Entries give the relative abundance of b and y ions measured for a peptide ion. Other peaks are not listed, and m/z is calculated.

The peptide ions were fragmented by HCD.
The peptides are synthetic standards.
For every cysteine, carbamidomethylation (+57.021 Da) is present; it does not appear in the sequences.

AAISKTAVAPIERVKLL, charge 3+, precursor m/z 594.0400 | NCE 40
132.102 = 16 = y1
143.081 = 21 = b2
245.186 = 13 = y2
256.166 = 15 = b3
343.198 = 20 = b4
373.281 = 4 = y3
471.293 = 12 = b5
484.319 = 24 = y8^2+
512.313 = 1 = b11^2+
519.837 = 5 = y9^2+
572.340 = 13 = b6
628.450 = 11 = y5
643.377 = 20 = b7
655.414 = 3 = y12^2+
719.461 = 2 = y13^2+
742.446 = 9 = b8
757.493 = 26 = y6
768.467 = 1 = b15^2+
813.483 = 5 = b9
819.519 = 4 = y15^2+
870.577 = 24 = y7
967.630 = 100 = y8
1038.667 = 37 = y9
1137.735 = 12 = y10
1208.772 = 10 = y11
1309.820 = 11 = y12

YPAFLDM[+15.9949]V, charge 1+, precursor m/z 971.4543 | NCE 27
261.123 = 27 = b2
265.122 = 24 = y2
332.160 = 41 = b3
380.149 = 31 = y3
479.229 = 64 = b4
493.233 = 16 = y4
592.313 = 69 = b5
640.301 = 40 = y5
707.340 = 100 = b6
711.338 = 7 = y6
808.391 = 57 = y7
854.375 = 28 = b7

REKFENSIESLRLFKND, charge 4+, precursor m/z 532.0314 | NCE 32
134.045 = 35 = y1
248.088 = 63 = y2
281.161 = 26 = b4^2+
286.151 = 30 = b2
345.682 = 57 = b5^2+
376.183 = 24 = y3
402.704 = 22 = b6^2+
414.246 = 50 = b3
446.220 = 30 = b7^2+
496.780 = 35 = y8^2+
497.263 = 52 = b12^3+
502.762 = 15 = b8^2+
534.958 = 37 = b13^3+
561.314 = 100 = b4
567.283 = 13 = b9^2+
583.981 = 30 = b14^3+
610.799 = 9 = b10^2+
617.843 = 48 = y10^2+
626.679 = 65 = b15^3+
636.335 = 9 = y5
661.359 = 67 = y11^2+
664.694 = 9 = b16^3+
690.357 = 43 = b5
718.381 = 39 = y12^2+
782.902 = 11 = y13^2+
801.934 = 15 = b13^2+
804.400 = 11 = b6
891.432 = 7 = b7
992.552 = 11 = y8
1121.595 = 15 = y9

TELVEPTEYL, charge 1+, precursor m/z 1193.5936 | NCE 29
132.102 = 3 = y1
231.098 = 26 = b2
295.165 = 8 = y2
344.182 = 34 = b3
424.208 = 5 = y3
443.250 = 14 = b4
525.255 = 4 = y4
572.293 = 11 = b5
622.308 = 100 = y5
669.345 = 3 = b6
751.351 = 12 = y6
770.393 = 4 = b7
899.436 = 7 = b8
1062.499 = 4 = b9

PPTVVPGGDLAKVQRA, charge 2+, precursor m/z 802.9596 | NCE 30
246.156 = 1 = y2
296.160 = 7 = b3
374.215 = 3 = y3
395.229 = 8 = b4
473.283 = 7 = y4
479.277 = 3 = y9^2+
494.297 = 13 = b5
507.788 = 5 = y10^2+
556.315 = 100 = y11^2+
601.378 = 6 = y5
605.849 = 10 = y12^2+
655.383 = 1 = y13^2+
672.415 = 8 = y6
754.433 = 2 = y15^2+
758.436 = 1 = b15^2+
785.499 = 9 = y7
957.548 = 2 = y9
1014.569 = 9 = y10
1111.622 = 87 = y11
1210.690 = 6 = y12
1309.759 = 1 = y13
1507.859 = 1 = y15

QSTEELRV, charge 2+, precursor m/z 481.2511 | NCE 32
118.086 = 15 = y1
216.098 = 16 = b2
274.187 = 30 = y2
373.706 = 4 = y6^2+
387.271 = 77 = y3
422.712 = 82 = b7^2+
516.314 = 100 = y4
645.357 = 70 = y5
746.404 = 87 = y6
833.436 = 43 = y7

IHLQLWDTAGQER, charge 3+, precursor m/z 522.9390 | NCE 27
175.119 = 4 = y1
245.124 = 1 = y4^2+
251.150 = 18 = b2
280.643 = 6 = y5^2+
304.162 = 4 = y2
331.167 = 9 = y6^2+
364.234 = 10 = b3
388.680 = 1 = y7^2+
396.232 = 13 = b6^2+
432.220 = 7 = y3
453.745 = 5 = b7^2+
489.242 = 100 = y4
492.293 = 29 = b4
504.269 = 15 = b8^2+
560.279 = 48 = y5
605.377 = 57 = b5
661.326 = 32 = y6
776.353 = 34 = y7
791.456 = 9 = b6
906.483 = 11 = b7
962.433 = 2 = y8
1007.531 = 3 = b8

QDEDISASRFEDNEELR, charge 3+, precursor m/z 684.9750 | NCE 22
244.093 = 6 = b2
288.203 = 3 = y2
373.135 = 2 = b3
417.246 = 1 = y3
488.162 = 3 = b4
601.246 = 2 = b5
604.289 = 3 = y9^2+
647.805 = 14 = y10^2+
660.331 = 4 = y5
683.323 = 26 = y11^2+
688.278 = 2 = b6
697.297 = 1 = b12^2+
726.839 = 100 = y12^2+
775.358 = 3 = y6
783.381 = 14 = y13^2+
840.895 = 13 = y14^2+
905.416 = 14 = y15^2+
962.930 = 6 = y16^2+
1051.469 = 1 = y8

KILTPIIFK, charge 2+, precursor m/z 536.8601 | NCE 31
147.113 = 14 = y1
242.186 = 12 = b2
294.181 = 31 = y2
355.270 = 6 = b3
407.265 = 17 = y3
456.318 = 5 = b4
520.349 = 6 = y4
553.371 = 2 = b5
617.402 = 47 = y5
666.455 = 10 = b6
718.450 = 30 = y6
779.539 = 13 = b7
831.534 = 100 = y7
926.607 = 6 = b8
944.618 = 41 = y8

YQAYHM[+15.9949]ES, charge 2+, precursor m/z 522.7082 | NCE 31
106.050 = 10 = y1
292.129 = 70 = b2
332.148 = 3 = b5^2+
363.166 = 14 = b3
382.128 = 20 = y3
519.187 = 82 = y4
682.250 = 25 = y5
753.287 = 100 = y6
810.324 = 3 = b6
881.346 = 13 = y7

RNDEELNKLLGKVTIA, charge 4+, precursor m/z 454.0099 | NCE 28
203.139 = 10 = y2
258.114 = 6 = b4^2+
271.151 = 21 = b2
304.187 = 2 = y3
322.635 = 3 = b5^2+
379.177 = 2 = b6^2+
386.178 = 100 = b3
471.821 = 5 = y9^2+
500.246 = 9 = b8^2+
503.951 = 8 = b13^3+
515.221 = 81 = b4
528.842 = 24 = y10^2+
531.350 = 4 = y5
537.634 = 50 = b14^3+
556.788 = 72 = b9^2+
575.328 = 13 = b15^3+
585.384 = 43 = y11^2+
588.372 = 40 = y6
613.330 = 25 = b10^2+
641.841 = 8 = b11^2+
644.263 = 73 = b5
649.906 = 30 = y12^2+
701.456 = 17 = y7
705.889 = 35 = b12^2+
755.423 = 27 = b13^2+
757.348 = 26 = b6
805.947 = 13 = b14^2+
814.540 = 7 = y8
871.390 = 27 = b7
999.485 = 13 = b8